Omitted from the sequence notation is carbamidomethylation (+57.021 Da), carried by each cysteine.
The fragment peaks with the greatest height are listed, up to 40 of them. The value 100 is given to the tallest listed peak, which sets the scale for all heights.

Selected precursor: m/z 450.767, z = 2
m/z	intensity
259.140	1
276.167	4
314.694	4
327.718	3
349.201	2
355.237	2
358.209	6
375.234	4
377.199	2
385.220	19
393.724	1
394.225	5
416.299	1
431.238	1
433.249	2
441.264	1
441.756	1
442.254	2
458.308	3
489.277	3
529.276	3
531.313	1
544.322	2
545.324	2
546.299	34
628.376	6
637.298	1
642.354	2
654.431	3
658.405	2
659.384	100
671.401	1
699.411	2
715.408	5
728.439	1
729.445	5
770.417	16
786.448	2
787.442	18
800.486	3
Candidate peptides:
1. IQLGNVTR 99%
PTMs: none | Calculated monoisotopic mass: 899.5189 Da | Explained intensity: 79% | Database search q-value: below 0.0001 | From protein: General secretory system II protein E, N-terminal domain protein (MXAN_1090, Q1DDC3) | Taxon: Myxococcus xanthus | Order not shown by the fragments: T7-R8
Peak annotations:
- 659.384: y6
- 546.299: y5
- 385.220: y7-H2O 2+
- 787.442: y7
- 770.417: y7-NH3
- 358.209: y3-NH3
- 394.225: y7 2+
- 276.167: y2
- 375.234: y3
- 529.276: y5-NH3
- 489.277: y4
- 642.354: y6-NH3
- 355.237: b3
- 442.254: prec-NH3 2+
- 259.140: y2-NH3

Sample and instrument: Sample species: Myxococcus xanthus DK 1622. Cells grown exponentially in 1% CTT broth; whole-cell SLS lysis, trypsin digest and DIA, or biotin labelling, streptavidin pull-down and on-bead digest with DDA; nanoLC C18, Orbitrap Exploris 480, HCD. For digestion, trypsin was used. Fragment spectra were generated by HCD and measured on Orbitrap Exploris 480.